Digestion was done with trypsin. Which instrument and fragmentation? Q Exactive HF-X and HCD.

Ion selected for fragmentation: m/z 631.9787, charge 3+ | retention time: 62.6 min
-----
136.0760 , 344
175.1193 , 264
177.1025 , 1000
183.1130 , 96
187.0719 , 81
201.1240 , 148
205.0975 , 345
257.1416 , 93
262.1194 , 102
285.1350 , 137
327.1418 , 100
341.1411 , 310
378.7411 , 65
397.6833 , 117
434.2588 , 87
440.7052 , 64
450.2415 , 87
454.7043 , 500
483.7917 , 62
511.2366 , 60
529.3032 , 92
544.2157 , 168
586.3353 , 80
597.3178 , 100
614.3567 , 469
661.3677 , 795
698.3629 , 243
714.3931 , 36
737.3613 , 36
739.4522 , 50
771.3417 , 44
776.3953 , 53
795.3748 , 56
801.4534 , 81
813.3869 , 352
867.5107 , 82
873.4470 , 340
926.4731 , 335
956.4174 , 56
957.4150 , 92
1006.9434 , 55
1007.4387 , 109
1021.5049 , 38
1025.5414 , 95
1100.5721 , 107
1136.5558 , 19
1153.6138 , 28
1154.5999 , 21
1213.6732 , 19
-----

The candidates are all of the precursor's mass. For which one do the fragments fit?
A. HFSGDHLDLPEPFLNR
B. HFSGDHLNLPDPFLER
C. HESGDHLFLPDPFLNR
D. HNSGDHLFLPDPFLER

Select B (HFSGDHLNLPDPFLER).

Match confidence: secure, 99%
Ion assignments: 175.1193 is y1 +R | 661.3677 is y5 | 776.3953 is y6 +D | 873.4470 is y7 +P | 1100.5721 is y9 +NL | 285.1350 is b2 +HF | 544.2157 is b5 +SGD | 341.1411 is b6++ +H | 397.6833 is b7++ +L | 454.7043 is b8++ +N | 257.1416 is a2